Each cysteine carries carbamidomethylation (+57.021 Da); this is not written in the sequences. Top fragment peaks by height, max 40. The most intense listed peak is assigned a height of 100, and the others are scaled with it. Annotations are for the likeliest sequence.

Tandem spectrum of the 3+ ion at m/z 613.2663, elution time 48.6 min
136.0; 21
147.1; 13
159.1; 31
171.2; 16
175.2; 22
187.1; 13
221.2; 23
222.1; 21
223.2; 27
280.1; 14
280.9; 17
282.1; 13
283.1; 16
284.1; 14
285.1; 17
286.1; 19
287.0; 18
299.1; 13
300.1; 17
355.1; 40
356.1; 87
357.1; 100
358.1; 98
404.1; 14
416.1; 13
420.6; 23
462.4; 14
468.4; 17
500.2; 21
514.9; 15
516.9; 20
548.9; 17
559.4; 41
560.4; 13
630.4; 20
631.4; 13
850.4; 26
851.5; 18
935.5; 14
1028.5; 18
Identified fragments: immonium Y at 136.0; a2 at 147.1; immonium W at 159.1; y1 at 175.2; y4 at 559.4; y4+i at 560.4; y5 at 630.4; y7 at 850.4; y7+i at 851.5
Proposed sequence: SSWCGHCIGYAPTWR
Conf.: 90%
Modifications: only the fixed ones
Elemental formula: C81H112N24O22S2
Error: -2.9 ppm
Protein: Sulfhydryl oxidase 2 (QSOX2, Q6ZRP7)
Protein positions: 88-102
Taxon: Homo sapiens
Neutral mass: 1836.777 Da
Order not shown by the fragments: S1-I8, G9-Y10, P12-W14

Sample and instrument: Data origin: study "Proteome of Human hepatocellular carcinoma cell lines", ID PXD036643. The sample analysed here came from Homo sapiens. Recorded for this sample: run type: fraction series; strain: HCCLM3; material: cultured cells; health: hepatocellular carcinoma; medium: DMEM with 10% fetal bovine serum; extract: whole-cell lysate tryptic peptides, high-pH reversed-phase fractionated; fraction: 6. Proteins were digested with trypsin. These are HCD spectra acquired on Q Exactive HF. Fragment m/z values are accurate only to about 0.5.